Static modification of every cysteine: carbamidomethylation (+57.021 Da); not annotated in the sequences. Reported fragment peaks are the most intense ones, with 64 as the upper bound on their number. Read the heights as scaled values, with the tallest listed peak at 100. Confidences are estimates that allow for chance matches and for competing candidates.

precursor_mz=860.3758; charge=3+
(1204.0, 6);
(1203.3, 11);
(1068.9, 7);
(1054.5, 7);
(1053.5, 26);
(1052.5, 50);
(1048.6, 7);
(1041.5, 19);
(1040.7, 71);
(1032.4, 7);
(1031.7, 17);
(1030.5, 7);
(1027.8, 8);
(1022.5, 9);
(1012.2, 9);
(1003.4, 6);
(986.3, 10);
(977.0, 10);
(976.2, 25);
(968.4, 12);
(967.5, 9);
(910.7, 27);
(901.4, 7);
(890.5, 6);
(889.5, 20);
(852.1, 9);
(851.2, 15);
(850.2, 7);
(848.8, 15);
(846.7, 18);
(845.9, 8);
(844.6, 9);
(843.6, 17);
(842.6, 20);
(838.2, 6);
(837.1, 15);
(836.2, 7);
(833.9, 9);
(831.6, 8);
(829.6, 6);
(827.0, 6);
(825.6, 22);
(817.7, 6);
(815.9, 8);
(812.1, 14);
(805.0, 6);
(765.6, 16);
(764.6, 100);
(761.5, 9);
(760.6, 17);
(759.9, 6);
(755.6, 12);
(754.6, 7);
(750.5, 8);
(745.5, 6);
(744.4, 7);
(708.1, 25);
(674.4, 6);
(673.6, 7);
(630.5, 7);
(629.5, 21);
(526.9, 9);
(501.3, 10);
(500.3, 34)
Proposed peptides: {"RPQTIDDDEDDNIYEMEPEVR": "90%"}
Molecular formula: C106H163N29O44S
Calculated monoisotopic mass: 2578.1129 Da
Precursor error: -2.9 ppm
Explained intensity: 52%
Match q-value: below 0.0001
Neutral mass: 2578.106 Da
Peak identities:
(1204.0, 6) [unassigned];
(1203.3, 11) [b20++ or y20-H2O++];
(1068.9, 7) [unassigned];
(1054.5, 7) [unassigned];
(1053.5, 26) [unassigned];
(1052.5, 50) [y8];
(1048.6, 7) [unassigned];
(1041.5, 19) [unassigned];
(1040.7, 71) [b17++];
(1032.4, 7) [unassigned];
(1031.7, 17) [b17-H2O++];
(1030.5, 7) [unassigned];
(1027.8, 8) [unassigned];
(1022.5, 9) [unassigned];
(1012.2, 9) [unassigned];
(1003.4, 6) [unassigned];
(986.3, 10) [unassigned];
(977.0, 10) [unassigned];
(976.2, 25) [b16++];
(968.4, 12) [unassigned];
(967.5, 9) [unassigned];
(910.7, 27) [b15++];
(901.4, 7) [unassigned];
(890.5, 6) [y7 M+1];
(889.5, 20) [y7];
(852.1, 9) [unassigned];
(851.2, 15) [unassigned];
(850.2, 7) [unassigned];
(848.8, 15) [unassigned];
(846.7, 18) [unassigned];
(845.9, 8) [unassigned];
(844.6, 9) [unassigned];
(843.6, 17) [unassigned];
(842.6, 20) [unassigned];
(838.2, 6) [unassigned];
(837.1, 15) [b14-H2O++];
(836.2, 7) [unassigned];
(833.9, 9) [unassigned];
(831.6, 8) [unassigned];
(829.6, 6) [unassigned];
(827.0, 6) [unassigned];
(825.6, 22) [unassigned];
(817.7, 6) [unassigned];
(815.9, 8) [unassigned];
(812.1, 14) [unassigned];
(805.0, 6) [unassigned];
(765.6, 16) [unassigned];
(764.6, 100) [b13++];
(761.5, 9) [y6 M+1];
(760.6, 17) [y6];
(759.9, 6) [unassigned];
(755.6, 12) [y12++ or b13-H2O++];
(754.6, 7) [unassigned];
(750.5, 8) [unassigned];
(745.5, 6) [unassigned];
(744.4, 7) [unassigned];
(708.1, 25) [b12++];
(674.4, 6) [unassigned];
(673.6, 7) [unassigned];
(630.5, 7) [y5 M+1];
(629.5, 21) [y5];
(526.9, 9) [y8++ or b9-H2O++];
(501.3, 10) [y4 M+1];
(500.3, 34) [y4]

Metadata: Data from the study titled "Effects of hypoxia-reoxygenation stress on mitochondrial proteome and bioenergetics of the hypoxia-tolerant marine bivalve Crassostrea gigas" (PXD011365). Sample from Magallana gigas. Recorded for this sample: material: gill mitochondria; extract: phosphoprotein-enriched mitochondrial proteins. Digested with trypsin. Low-resolution MS/MS; allow 0.5 m/z on fragment masses.